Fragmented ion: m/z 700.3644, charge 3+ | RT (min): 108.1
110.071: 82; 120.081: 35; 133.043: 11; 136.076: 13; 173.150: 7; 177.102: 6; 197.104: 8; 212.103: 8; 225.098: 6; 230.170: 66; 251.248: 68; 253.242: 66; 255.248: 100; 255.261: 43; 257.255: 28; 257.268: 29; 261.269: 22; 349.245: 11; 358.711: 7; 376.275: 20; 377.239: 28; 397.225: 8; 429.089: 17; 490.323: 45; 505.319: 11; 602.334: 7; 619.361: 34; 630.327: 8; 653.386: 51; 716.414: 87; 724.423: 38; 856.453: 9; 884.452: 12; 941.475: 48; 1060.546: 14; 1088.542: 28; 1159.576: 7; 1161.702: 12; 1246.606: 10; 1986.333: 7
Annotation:
376.275  y1 +K[TMT6plex]
505.319  y2 +E
619.361  y3 +N
716.414  y4 +P
358.711  y4++
377.239  b1 +[TMT6plex]-F
490.323  b2 +L
653.386  b3 +Y
724.423  b4 +A
884.452  b5 +C[Carbamidomethyl]
941.475  b6 +G
1088.542  b7 +F
1159.576  b8 +A
1246.606  b9 +S
602.334  y3-NH3
349.245  a1
856.453  a5
1060.546  a7
197.104  int. SH-CO
212.103  int. PN
225.098  int. SH
110.071  H immonium
120.081  F immonium
133.043  C(cam) immonium
136.076  Y immonium
230.170  cleaved tag
Call: [TMT6plex]-FLYAC[Carbamidomethyl]GFASHPNEK[TMT6plex]
Confidence in the match: very high, 99%
Other contenders: none
Molecular formula: C91[13C]8H145N21[15N]2O25S; Mass error: +0.1 ppm; Matched intensity: 62%; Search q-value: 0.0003; Protein: Microsomal triglyceride transfer protein (A0A3Q2CVG4); Protein positions: 396-409; Precursor neutral mass: 2098.071 Da

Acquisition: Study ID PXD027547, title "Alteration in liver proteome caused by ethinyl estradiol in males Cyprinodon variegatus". Sample source (organism): Cyprinodon variegatus. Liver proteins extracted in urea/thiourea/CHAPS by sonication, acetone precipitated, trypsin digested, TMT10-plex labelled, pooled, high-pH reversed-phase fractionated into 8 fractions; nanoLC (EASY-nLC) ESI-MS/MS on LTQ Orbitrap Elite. Experimental condition: run type: fraction series; material: liver; sex: male; TMT mix: 5 ethinyl estradiol 100 ng/L pools and 5 solvent control (DMSO) pools; time: 7 days exposure. Peptides were produced with trypsin as the protease. The instrument was LTQ Orbitrap Elite.